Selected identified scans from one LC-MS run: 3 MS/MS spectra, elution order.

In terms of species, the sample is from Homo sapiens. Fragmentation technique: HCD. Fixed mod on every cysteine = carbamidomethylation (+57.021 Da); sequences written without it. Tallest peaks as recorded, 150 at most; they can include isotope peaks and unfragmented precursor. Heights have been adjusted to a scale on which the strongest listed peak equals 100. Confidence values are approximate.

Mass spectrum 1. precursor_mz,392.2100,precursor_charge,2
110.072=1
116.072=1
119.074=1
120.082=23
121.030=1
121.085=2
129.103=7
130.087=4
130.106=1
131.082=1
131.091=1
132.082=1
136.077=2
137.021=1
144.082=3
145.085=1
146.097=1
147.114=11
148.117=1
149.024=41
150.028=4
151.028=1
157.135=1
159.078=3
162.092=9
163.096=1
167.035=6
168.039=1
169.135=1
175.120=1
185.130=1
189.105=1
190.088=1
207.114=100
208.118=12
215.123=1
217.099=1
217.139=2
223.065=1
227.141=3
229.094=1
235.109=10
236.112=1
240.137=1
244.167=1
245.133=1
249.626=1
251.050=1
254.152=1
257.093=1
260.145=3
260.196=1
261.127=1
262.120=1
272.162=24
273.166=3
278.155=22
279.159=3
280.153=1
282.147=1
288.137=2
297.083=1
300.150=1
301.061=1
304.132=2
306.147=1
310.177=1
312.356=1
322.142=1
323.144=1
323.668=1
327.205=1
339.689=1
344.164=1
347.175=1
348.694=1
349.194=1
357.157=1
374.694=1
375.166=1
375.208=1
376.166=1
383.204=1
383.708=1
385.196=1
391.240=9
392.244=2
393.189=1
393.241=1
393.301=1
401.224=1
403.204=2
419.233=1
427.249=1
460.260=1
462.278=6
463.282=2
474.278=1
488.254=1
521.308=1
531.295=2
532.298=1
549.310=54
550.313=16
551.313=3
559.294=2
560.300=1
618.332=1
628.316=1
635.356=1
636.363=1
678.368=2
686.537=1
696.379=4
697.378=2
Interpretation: SFSALMK, 0.99
Bond coverage: 5 of 6
Annotation:
  147.114 y1
  278.155 y2
  462.278 y4
  549.310 y5
  696.379 y6
  348.694 y6^2
  235.109 b2
  322.142 b3
  129.103 y1-H2O
  130.087 y1-NH3
  260.145 y2-H2O
  261.127 y2-NH3
  531.295 y5-H2O
  678.368 y6-H2O
  339.689 y6-H2O^2
  217.099 b2-H2O
  304.132 b3-H2O
  375.166 b4-H2O
  488.254 b5-H2O
  207.114 a2
  383.204 prec-H2O^2
  131.082 internal-SA-CO
  157.135 internal-AL-CO
  159.078 internal-SA
  185.130 internal-AL
  217.139 internal-LM-CO
  245.133 internal-LM
  254.152 internal-SAL-H2O
  272.162 internal-SAL
  288.137 internal-FSA-H2O
  306.147 internal-FSA
  403.204 internal-SALM
  419.233 internal-FSAL
  120.082 immonium F
  121.085 immonium F isotope
  130.106 y1-H2O isotope
  131.091 y1-NH3 isotope
  148.117 y1 isotope
  208.118 a2 isotope
  236.112 b2 isotope
  273.166 internal-SAL isotope
  279.159 y2 isotope
  323.144 b3 isotope
  376.166 b4-H2O isotope
  383.708 prec-H2O^2 isotope
  463.282 y4 isotope
  532.298 y5-H2O isotope
  550.313 y5 isotope
  551.313 y5 2nd isotope
  697.378 y6 isotope

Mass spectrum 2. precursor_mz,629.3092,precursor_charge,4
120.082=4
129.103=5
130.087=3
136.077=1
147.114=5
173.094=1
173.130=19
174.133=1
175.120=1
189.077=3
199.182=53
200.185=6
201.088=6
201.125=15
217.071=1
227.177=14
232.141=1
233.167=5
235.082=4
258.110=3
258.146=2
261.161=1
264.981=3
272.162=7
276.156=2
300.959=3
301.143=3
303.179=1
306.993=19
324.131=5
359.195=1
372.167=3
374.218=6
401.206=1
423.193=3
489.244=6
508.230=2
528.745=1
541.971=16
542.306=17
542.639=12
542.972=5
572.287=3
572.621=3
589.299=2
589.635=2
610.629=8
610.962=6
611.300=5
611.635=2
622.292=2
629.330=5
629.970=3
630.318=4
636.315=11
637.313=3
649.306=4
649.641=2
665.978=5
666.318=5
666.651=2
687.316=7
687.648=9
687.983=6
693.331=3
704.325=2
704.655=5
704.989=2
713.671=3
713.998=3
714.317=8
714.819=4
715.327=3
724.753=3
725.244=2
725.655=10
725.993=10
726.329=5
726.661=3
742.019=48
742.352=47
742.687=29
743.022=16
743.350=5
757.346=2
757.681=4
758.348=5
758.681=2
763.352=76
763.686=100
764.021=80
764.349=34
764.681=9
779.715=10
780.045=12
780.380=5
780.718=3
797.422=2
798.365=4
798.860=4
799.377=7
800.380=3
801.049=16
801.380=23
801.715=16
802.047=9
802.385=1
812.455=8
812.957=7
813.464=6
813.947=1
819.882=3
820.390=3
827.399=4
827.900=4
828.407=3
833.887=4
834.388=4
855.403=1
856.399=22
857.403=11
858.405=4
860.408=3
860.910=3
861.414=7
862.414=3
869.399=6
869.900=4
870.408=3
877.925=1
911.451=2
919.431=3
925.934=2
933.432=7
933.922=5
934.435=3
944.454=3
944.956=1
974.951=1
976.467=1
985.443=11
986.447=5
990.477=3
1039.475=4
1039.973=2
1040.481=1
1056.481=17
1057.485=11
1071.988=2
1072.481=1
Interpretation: LILDDDDRERPWEPAAAQM[Oxidation]EK, 0.99
Bond coverage: 12 of 20
Annotation:
  147.114 y1
  276.156 y2
  423.193 y3
  622.292 y5
  693.331 y6
  861.414 y8
  572.287 y14^3
  610.629 y15^3
  687.316 y17^3
  725.655 y18^3
  763.352 y19^3
  801.049 y20^3
  227.177 b2
  827.399 b13^2
  911.451 b15^2
  129.103 y1-H2O
  130.087 y1-NH3
  258.146 y2-H2O
  359.195 y3-CH4SO
  629.330 y6-CH4SO
  797.422 y8-CH4SO
  199.182 a2
  200.185 a2 isotope
  572.621 y14^3 isotope
  610.962 y15^3 isotope
  611.300 y15^3 2nd isotope
  611.635 y15^3 3rd isotope
  687.648 y17^3 isotope
  687.983 y17^3 2nd isotope
  725.993 y18^3 isotope
  726.329 y18^3 2nd isotope
  726.661 y18^3 3rd isotope
  763.686 y19^3 isotope
  764.021 y19^3 2nd isotope
  764.349 y19^3 3rd isotope
  801.380 y20^3 isotope
  801.715 y20^3 2nd isotope
  802.047 y20^3 3rd isotope
  827.900 b13^2 isotope
  828.407 b13^2 2nd isotope
  862.414 y8 isotope

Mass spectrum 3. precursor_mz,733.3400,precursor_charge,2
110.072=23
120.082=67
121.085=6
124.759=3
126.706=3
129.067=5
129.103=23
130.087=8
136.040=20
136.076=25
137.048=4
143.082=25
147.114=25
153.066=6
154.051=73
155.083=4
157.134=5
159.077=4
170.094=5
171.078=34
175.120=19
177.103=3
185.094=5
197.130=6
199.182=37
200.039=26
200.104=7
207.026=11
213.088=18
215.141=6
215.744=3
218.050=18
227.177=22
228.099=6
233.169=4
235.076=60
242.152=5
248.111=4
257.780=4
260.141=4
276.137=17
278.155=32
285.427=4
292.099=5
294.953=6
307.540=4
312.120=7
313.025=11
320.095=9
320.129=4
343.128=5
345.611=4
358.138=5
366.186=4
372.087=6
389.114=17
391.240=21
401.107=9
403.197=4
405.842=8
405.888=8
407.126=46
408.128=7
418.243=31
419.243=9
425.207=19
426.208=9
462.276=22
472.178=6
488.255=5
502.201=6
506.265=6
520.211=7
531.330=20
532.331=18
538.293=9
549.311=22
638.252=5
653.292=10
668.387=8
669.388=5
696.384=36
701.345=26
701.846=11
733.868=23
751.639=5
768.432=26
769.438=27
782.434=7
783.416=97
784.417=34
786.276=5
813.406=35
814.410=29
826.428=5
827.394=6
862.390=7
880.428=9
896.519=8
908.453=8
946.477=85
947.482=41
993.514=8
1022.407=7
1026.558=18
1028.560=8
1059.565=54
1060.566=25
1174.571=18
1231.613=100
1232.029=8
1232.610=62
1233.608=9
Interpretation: SM[Oxidation]GDLYSFSALMK, 0.90
Bond coverage: 11 of 12
Annotation:
  147.114 y1
  278.155 y2
  391.240 y3
  462.276 y4
  549.311 y5
  696.384 y6
  783.416 y7
  946.477 y8
  1059.565 y9
  1231.613 y11
  235.076 b2
  292.099 b3
  407.126 b4
  520.211 b5
  129.103 y1-H2O
  130.087 y1-NH3
  171.078 b2-CH4SO
  228.099 b3-CH4SO
  343.128 b4-CH4SO
  389.114 b4-H2O
  502.201 b5-H2O
  701.345 prec-CH4SO^2
  159.077 internal-SA
  320.095 internal-M[Oxidation]GD
  120.082 immonium F
  136.076 immonium Y
  121.085 immonium F isotope
  408.128 b4 isotope
  701.846 prec-CH4SO^2 isotope
  784.417 y7 isotope
  947.482 y8 isotope
  1060.566 y9 isotope
  1232.610 y11 isotope
  1233.608 y11 2nd isotope